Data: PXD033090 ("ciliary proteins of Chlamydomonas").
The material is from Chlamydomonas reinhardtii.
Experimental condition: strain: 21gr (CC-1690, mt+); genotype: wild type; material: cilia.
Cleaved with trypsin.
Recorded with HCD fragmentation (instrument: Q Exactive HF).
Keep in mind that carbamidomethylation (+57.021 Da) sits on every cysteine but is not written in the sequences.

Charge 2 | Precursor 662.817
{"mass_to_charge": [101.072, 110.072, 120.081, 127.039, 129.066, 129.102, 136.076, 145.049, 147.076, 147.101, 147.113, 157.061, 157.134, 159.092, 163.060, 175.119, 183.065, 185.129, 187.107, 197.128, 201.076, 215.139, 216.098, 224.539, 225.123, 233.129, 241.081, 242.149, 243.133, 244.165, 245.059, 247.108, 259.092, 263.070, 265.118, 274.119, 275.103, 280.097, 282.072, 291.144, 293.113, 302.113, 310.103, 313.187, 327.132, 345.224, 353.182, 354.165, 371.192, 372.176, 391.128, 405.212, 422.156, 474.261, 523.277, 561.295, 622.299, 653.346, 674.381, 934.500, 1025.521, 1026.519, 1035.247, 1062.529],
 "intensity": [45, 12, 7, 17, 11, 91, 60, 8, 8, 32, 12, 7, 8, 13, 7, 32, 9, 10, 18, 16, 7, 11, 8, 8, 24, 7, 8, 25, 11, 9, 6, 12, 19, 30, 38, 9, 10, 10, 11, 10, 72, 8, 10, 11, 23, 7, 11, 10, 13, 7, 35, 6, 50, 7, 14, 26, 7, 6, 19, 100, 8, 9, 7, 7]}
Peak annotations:
- 175.119: y1
- 345.224: y3
- 474.261: y4
- 561.295: y5
- 674.381: y6
- 934.500: y8
- 263.070: b2
- 391.128: b3
- 523.277: y9-NH3++
- 245.059: b2-H2O
- 327.132: b3-CH4SO
- 101.072: immonium Q
- 136.076: immonium Y
Best candidate: M(ox)DQPYLSEAVR
Confidence in the match: confident
Modifications: oxidation on M1
Monoisotopic mass: 1323.6129 Da
Intensity explained: 35%
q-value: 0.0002
Protein: Uncharacterized protein (CHLRE_02g091900v5, A0A2K3E1D8)
Observed mass: 1323.619 Da